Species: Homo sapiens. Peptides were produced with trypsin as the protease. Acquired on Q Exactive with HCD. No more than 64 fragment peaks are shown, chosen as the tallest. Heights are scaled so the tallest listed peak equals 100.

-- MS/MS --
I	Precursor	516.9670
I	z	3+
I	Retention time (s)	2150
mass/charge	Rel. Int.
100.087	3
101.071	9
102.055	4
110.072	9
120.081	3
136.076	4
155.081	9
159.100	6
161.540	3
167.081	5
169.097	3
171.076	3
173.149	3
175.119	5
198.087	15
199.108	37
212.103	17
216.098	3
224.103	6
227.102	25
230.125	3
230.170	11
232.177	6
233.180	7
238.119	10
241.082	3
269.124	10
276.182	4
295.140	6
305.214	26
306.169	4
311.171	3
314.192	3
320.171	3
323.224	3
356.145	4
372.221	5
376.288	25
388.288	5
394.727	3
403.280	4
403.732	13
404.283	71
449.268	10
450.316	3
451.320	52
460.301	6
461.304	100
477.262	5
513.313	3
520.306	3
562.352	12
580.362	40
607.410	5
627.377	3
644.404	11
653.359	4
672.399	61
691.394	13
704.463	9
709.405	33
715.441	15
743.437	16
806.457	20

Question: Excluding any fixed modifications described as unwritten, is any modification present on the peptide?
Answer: Yep: a TMTpro tag on the N-terminus and a TMTpro tag on K9.

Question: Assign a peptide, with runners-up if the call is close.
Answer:
#1 (tmtpro)-VGPNAPEEK(tmtpro) 99%

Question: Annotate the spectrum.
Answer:
- 461.304: b2+
- 404.283: b1+
- 672.399: b4+
- 451.320: y1+
- 580.362: y2+
- 199.108: PE-CO internal
- 709.405: y3+
- 305.214: cleaved tag
- 227.102: PE internal
- 376.288: a1+
- 806.457: y4+
- 212.103: PN internal
- 743.437: b5+
- 715.441: a5+
- 691.394: y3-H2O+
- 403.732: y4++
- 562.352: y2-H2O+
- 644.404: a4+
- 269.124: GPN internal
- 155.081: GP internal
- 102.055: imm(E)
- 356.145: PEE internal
- 394.727: y4-H2O++
- 169.097: AP internal